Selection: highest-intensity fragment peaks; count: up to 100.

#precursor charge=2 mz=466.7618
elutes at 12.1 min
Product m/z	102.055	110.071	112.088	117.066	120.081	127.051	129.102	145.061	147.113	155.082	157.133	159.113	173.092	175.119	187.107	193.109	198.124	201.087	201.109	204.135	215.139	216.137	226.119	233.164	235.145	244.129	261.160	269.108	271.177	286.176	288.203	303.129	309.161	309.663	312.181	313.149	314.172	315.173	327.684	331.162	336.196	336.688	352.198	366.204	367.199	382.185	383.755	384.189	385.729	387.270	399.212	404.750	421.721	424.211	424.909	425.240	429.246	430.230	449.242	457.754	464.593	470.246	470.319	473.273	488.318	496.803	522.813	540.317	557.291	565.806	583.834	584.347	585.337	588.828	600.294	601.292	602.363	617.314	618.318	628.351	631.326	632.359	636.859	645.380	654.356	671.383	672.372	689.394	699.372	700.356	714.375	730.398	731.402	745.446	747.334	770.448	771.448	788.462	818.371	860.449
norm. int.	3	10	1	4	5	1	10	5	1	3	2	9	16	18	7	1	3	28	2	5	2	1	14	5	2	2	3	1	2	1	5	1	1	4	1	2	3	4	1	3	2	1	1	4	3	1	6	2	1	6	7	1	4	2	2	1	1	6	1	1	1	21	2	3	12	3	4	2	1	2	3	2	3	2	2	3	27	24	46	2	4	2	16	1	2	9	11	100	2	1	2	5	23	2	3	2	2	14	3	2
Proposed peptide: GSVSNTVIR (confidence 0.99)
Modifications: none; Molecular formula: C38H69N13O14; Theoretical neutral mass: 931.5087 Da; Error: +0.4 ppm; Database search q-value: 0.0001; Species: Akkermansia muciniphila; Observed mass: 931.509 Da; Order not shown by the fragments: G1-S2
Explained peaks:
m/z 112.088: imm(R-NH3)
m/z 117.066: a2
m/z 127.051: b2-H2O
m/z 145.061: b2
m/z 159.113: int(SV-CO)
m/z 175.119: y1
m/z 187.107: int(SV)
m/z 216.137: a3
m/z 226.119: b3-H2O
m/z 244.129: b3
m/z 271.177: y2-NH3
m/z 288.203: y2
m/z 303.129: int(SNT)
m/z 313.149: b4-H2O
m/z 331.162: b4
m/z 336.196: y6-H2O 2+
m/z 336.688: y6-NH3 2+
m/z 385.729: y7-H2O 2+
m/z 387.270: y3
m/z 429.246: y8-H2O 2+
m/z 457.754: prec-H2O 2+
m/z 488.318: y4
m/z 584.347: y5-H2O
m/z 585.337: y5-NH3
m/z 602.363: y5
m/z 671.383: y6-H2O
m/z 672.372: y6-NH3
m/z 689.394: y6
m/z 770.448: y7-H2O
m/z 788.462: y7
Further peaks fit a co-eluting peptide: AEIFASHR [z=2] - b2 201.087, y2 312.181, b3 314.172, y3 399.212, y4 470.246, y5 617.314, y6 730.398

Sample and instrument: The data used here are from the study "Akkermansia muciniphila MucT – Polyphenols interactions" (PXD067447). The sample was taken from Akkermansia muciniphila ATCC BAA-835. Experimental condition: strain: MucT (ATCC BAA-835); material: cells; medium: basal medium; treatment: vehicle control; time: 21 h. Peptides were produced with trypsin as the protease. Precursors were fragmented using HCD; instrument: Orbitrap Exploris 480.